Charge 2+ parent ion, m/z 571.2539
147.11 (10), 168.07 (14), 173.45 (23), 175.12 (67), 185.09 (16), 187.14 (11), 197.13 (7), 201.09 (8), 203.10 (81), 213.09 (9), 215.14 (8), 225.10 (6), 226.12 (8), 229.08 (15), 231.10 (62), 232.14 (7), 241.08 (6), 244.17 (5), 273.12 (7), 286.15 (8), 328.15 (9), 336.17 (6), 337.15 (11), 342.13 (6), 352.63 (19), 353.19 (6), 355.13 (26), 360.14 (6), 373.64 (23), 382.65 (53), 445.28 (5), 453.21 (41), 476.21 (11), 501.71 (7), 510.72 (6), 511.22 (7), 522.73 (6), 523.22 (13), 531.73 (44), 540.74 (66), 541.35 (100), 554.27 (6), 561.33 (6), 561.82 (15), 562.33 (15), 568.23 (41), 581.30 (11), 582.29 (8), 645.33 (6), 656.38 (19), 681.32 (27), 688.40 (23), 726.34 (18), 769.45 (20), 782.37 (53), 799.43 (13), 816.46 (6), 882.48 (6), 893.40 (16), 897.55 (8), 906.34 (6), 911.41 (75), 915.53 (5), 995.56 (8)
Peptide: TEETLDYDR, 0.99
Formula: C47H72N12O21 | Calculated monoisotopic mass: 1140.4935 Da | Error: -0.2 ppm | Matched intensity: 39% | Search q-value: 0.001 | Order taken from the database: T1-E2, Y7-D8
Peak identities: 175.12 [y1+], 203.10 [a2+], 213.09 [b2-H2O+], 231.10 [b2+], 273.12 [y2-NH3+], 342.13 [b3-H2O+], 360.14 [b3+], 453.21 [y3+], 568.23 [y4+], 681.32 [y5+], 782.37 [y6+], 893.40 [y7-H2O+], 911.41 [y7+]

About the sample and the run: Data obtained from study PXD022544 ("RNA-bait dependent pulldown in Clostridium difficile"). The sample was obtained from Clostridioides difficile 630. Bait RNAs coupled to adaptor-biotin streptavidin Dynabeads M-270; lysate applied, washed, eluted with LDS sample buffer; LC-MS/MS on Orbitrap Fusion. Recorded for this sample: strain: 630; material: cell lysate; extract: RNA-bait pull-down eluate (streptavidin beads). Proteolysis was carried out with trypsin. Which instrument and fragmentation? Orbitrap Fusion and HCD.